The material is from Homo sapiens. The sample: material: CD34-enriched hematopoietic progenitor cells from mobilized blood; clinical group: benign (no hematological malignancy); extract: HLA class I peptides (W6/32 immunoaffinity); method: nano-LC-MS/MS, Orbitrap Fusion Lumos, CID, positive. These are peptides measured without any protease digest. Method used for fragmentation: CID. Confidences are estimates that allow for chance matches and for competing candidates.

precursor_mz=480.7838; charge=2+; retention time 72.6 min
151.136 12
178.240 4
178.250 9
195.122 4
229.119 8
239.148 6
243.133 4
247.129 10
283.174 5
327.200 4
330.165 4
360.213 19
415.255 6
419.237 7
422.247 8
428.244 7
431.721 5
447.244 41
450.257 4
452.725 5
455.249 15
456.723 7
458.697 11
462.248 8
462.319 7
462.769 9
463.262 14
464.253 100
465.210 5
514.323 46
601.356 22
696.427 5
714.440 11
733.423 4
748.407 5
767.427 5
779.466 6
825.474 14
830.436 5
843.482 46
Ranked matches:
* VLSTLSLEV, probability 99%
Chemical formula: C43H77N9O15; Theoretical neutral mass: 959.5539 Da; Intensity explained: 46%; Protein match: Lipopolysaccharide-responsive and beige-like anchor protein (LRBA, P50851); Neutral mass: 959.553 Da; Order not fixed by the main ion series: V1-L2, S3-L5
Interpreted peaks: 229.119 y(2)-H2O, 243.133 int(LE), 247.129 y(2), 330.165 int(SLE), 360.213 y(3), 415.255 int(LSTL), 447.244 y(4), 514.323 b(5), 601.356 b(6), 696.427 b(7)-H2O, 714.440 b(7), 748.407 y(7), 825.474 b(8)-H2O, 843.482 b(8)